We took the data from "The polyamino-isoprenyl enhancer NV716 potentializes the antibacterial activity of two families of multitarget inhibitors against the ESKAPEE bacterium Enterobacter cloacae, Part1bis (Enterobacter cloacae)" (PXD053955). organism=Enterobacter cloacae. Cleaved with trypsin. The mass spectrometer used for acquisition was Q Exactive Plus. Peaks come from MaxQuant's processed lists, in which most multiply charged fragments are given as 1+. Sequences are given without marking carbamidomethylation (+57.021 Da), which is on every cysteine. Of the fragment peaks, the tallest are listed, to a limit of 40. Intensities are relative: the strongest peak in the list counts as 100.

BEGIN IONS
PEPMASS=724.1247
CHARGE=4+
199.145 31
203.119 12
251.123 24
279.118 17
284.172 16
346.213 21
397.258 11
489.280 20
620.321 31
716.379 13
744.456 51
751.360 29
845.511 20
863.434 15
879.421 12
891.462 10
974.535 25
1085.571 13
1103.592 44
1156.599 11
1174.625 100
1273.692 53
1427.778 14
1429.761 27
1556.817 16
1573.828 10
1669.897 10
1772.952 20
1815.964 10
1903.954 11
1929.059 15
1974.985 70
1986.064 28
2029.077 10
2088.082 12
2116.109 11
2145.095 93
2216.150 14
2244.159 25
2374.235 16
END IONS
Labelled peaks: none made
Leading candidate: unknown